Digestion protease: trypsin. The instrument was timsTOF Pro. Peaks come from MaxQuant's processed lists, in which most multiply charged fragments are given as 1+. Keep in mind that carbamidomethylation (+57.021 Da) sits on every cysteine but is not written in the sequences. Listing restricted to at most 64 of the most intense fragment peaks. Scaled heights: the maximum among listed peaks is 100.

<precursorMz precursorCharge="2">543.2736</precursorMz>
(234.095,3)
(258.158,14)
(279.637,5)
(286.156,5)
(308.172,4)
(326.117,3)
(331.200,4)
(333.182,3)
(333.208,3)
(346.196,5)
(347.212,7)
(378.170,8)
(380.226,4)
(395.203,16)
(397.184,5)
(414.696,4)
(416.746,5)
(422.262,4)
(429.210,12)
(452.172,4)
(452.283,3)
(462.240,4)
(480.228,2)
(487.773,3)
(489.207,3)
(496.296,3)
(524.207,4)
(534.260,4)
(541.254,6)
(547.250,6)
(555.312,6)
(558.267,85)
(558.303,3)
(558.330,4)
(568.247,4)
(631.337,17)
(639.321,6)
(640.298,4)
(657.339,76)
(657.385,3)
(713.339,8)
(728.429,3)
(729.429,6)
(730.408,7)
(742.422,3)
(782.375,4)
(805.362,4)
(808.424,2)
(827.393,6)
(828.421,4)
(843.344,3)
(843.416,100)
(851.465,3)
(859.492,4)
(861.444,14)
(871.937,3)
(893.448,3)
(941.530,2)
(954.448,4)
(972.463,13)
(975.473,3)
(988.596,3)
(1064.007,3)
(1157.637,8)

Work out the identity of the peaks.
- y3+, 395.203
- y4+, 558.267
- y4++, 279.637
- y5+, 657.339
- y6+, 843.416
- y7+, 972.463
- b3+, 429.210
- y3-NH3+, 378.170
- y5-NH3+, 640.298
- y7-H2O+, 954.448
- prec-H2O++, 534.260
- int. WV, 286.156

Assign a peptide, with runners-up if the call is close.
1. LEWVYGYR (99%)